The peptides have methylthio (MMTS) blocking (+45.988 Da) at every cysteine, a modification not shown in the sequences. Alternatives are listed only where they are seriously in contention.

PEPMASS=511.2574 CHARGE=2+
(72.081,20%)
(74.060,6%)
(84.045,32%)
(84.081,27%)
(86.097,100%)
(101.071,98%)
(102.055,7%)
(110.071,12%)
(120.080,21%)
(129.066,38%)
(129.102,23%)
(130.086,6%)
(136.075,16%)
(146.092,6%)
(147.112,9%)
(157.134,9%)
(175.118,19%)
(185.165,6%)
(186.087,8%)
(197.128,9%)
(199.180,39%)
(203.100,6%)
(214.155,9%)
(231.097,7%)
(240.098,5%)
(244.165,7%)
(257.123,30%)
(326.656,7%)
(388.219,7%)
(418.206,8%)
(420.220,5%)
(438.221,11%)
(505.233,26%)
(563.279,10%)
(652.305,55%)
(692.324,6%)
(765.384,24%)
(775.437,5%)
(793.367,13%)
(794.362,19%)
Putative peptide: GAQIFSNER
Estimated confidence: confident
Modified residues: none
Elemental formula: C43H68N14O15
Calculated mass: 1020.4989 Da
Precursor error: +1.4 ppm
Share of listed intensity explained: 62%
Backbone bonds with an ion: 6 of 8
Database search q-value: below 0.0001
Measured neutral mass: 1020.500 Da
What each peak is: imm. E-H2O = 84.045; imm. L/I = 86.097; a(2) = 101.071; imm. E = 102.055; imm. F = 120.080; b(2) = 129.066; y(1) = 175.118; b(3)-NH3 = 240.098; b(3) = 257.123; y(5)^2 = 326.656; y(3) = 418.206; y(7)-H2O^2 = 438.221; y(4) = 505.233; y(5) = 652.305; y(6) = 765.384

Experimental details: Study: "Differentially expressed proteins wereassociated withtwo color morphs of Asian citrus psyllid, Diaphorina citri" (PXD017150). Taxonomy: Diaphorina citri. The sample was digested using trypsin. MS used: Q Exactive.